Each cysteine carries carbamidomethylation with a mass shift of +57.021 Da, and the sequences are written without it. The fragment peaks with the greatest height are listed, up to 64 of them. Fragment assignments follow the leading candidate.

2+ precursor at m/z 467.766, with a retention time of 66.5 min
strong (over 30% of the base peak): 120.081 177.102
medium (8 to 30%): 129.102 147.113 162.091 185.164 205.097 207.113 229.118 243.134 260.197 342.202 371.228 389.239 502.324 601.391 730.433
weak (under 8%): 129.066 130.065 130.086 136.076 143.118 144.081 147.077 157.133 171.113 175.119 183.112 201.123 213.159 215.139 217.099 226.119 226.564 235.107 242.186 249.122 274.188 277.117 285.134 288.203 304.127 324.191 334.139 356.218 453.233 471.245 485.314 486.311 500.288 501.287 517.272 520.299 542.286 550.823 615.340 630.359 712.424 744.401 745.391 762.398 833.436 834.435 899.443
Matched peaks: 147.113 y1 +K, 260.197 y2 +L, 601.391 y5 +IEV, 730.433 y6 +E, 205.097 b2 +FG, 334.139 b3 +E, 129.102 y1-18, 130.086 y1-17, 242.186 y2-18, 712.424 y6-18, 177.102 a2, 185.164 int(VL-28), 201.123 int(EV-28), 213.159 int(VL), 215.139 int(EI-28), 229.118 int(EV), 243.134 int(EI), 324.191 int(IEV-18), 342.202 int(IEV), 471.245 int(EIEV), 120.081 Imm-F
Peptide: FGEIEVLK, probability 0.75 or another sequence or form, probability 0.25
Precursor neutral mass: 933.517 Da

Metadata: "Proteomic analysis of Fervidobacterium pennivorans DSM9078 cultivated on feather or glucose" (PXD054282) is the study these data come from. Material from Fervidobacterium pennivorans DSM 9078 was analysed. Sample details: strain: DSM 9078; genome: CP003260. The digest was prepared with trypsin. Recorded on Orbitrap Exploris 480.